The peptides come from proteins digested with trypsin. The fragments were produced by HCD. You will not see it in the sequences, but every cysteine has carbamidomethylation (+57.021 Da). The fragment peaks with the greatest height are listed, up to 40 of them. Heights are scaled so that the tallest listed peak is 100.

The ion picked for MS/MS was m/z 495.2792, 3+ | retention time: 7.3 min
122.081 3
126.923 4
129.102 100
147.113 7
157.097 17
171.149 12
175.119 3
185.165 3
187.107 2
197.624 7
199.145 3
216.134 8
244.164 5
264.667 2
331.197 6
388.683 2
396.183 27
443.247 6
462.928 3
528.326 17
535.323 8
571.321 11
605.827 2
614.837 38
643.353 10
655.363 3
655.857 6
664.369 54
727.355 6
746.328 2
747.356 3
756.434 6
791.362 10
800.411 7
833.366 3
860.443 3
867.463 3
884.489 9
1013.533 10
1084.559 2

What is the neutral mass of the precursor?
Subtract 1.00728 from the m/z and multiply the result by 3: 1482.816 Da.

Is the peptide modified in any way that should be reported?
No modifications to list.

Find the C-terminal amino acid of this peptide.
Lysine [K].

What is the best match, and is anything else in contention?
GVVSKEQLDQRPK (99%)

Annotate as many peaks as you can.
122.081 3 none
126.923 4 none
129.102 100 a2
147.113 7 y1
157.097 17 b2
171.149 12 internal-VV-CO
175.119 3 none
185.165 3 none
187.107 2 internal-VS
197.624 7 none
199.145 3 internal-VV
216.134 8 internal-SK
244.164 5 y2
264.667 2 y4++
331.197 6 none
388.683 2 none
396.183 27 none
443.247 6 y11+++
462.928 3 none
528.326 17 y4
535.323 8 none
571.321 11 y9++
605.827 2 y10-H2O++
614.837 38 y10++
643.353 10 y5
655.363 3 y11-H2O++
655.857 6 y11-NH3++
664.369 54 y11++
727.355 6 none
746.328 2 none
747.356 3 none
756.434 6 y6
791.362 10 none
800.411 7 none
833.366 3 none
860.443 3 none
867.463 3 y7-NH3
884.489 9 y7
1013.533 10 y8
1084.559 2 b10